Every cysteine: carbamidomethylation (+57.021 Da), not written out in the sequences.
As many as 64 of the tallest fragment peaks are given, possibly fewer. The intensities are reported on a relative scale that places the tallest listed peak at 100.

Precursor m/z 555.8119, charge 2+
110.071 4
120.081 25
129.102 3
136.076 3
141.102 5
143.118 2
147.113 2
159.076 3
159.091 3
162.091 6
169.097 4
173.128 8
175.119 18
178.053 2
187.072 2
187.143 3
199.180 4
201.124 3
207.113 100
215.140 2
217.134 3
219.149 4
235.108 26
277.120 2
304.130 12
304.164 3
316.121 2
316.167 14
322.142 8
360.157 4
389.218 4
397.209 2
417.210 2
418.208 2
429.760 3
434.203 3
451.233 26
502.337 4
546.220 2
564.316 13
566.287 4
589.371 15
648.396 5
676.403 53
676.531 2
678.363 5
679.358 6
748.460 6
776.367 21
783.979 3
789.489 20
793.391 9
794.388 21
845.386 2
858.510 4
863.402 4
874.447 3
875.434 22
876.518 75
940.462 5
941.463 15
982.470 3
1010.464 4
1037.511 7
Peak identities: y1 +R 175.12; y4 +TLL 502.34; y5 +S 589.37; y6 +S 676.40; y7 +L 789.49; y8 +S 876.52; b2 +SF 235.11; b3 +S 322.14; y8-H2O 858.51; y8-H2O 2+ 429.76; b3-H2O 304.13; b4-H2O 417.21; a2 207.11; internal SL-CO 173.13; internal TL-CO 187.14; internal SL 201.12; internal TL 215.14; F immonium 120.08
Possible peptides:
1. SFSLSSTLLR (very high)
PTMs: none
Share of listed intensity explained: 58%
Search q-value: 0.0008
Taxon: Mus musculus
Stretches of unproven order: S1-F2, T7-L9

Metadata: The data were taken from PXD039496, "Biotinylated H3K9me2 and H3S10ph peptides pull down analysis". Taxon: Mus musculus. Conditions of this sample: strain: EGFP-SSC cell line; material: spermatogonial stem cell lysate; treatment: H3S10ph peptide bait; time: 48 h differentiation co-culture; extract: biotin-streptavidin peptide pull-down, on-bead digest. Proteins were proteolysed with trypsin. Run on Orbitrap Fusion Lumos. Note that fragments of known charge are reported as if singly charged.